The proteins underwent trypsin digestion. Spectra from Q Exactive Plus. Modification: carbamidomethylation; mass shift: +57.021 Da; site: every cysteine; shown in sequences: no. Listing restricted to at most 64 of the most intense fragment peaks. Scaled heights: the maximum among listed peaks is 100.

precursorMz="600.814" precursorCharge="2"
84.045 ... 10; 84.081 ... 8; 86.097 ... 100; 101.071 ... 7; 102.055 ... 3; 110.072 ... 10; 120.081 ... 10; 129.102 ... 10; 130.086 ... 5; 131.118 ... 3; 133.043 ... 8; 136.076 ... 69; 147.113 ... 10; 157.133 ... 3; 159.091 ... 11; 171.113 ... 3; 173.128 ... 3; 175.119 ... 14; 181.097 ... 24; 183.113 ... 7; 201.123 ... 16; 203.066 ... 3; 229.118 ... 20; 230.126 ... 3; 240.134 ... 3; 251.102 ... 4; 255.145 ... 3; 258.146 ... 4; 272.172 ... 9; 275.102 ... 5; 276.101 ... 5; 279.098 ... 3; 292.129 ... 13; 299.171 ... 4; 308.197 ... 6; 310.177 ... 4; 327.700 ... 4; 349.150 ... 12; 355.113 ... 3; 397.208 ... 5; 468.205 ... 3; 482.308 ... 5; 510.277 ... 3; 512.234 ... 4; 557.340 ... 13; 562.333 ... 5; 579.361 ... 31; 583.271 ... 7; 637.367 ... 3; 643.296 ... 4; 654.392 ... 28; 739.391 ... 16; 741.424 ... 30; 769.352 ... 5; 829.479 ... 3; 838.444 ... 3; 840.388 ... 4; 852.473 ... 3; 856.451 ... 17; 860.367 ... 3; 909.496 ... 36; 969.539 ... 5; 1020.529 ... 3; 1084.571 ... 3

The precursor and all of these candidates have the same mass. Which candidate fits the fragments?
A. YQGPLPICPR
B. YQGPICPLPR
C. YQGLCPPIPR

Pick C, YQGLCPPIPR. How many b and y ions does each candidate match? 6 for A, 7 for B and 9 for C.

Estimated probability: 0.99
Peak identities: 175.119 -> y1; 272.172 -> y2; 482.308 -> y4; 579.361 -> y5; 739.391 -> y6; 852.473 -> y7; 909.496 -> y8; 292.129 -> b2; 349.150 -> b3; 255.145 -> y2-NH3; 562.333 -> y5-NH3; 1020.529 -> y9-NH3; 275.102 -> b2-NH3; 171.113 -> GL internal; 299.171 -> QGL internal; 308.197 -> PPI internal; 84.045 -> imm. Q-NH3; 86.097 -> imm. L/I; 101.071 -> imm. Q; 133.043 -> imm. C(cam); 136.076 -> imm. Y
Probably mixed in: ICGHYTQVAWADSYK (3+), giving 147.113 -> y1; 310.177 -> y2; 397.208 -> y3; 468.205 -> b4; 512.234 -> y4; 583.271 -> y5; 769.352 -> y6; 840.388 -> y7; 860.367 -> b7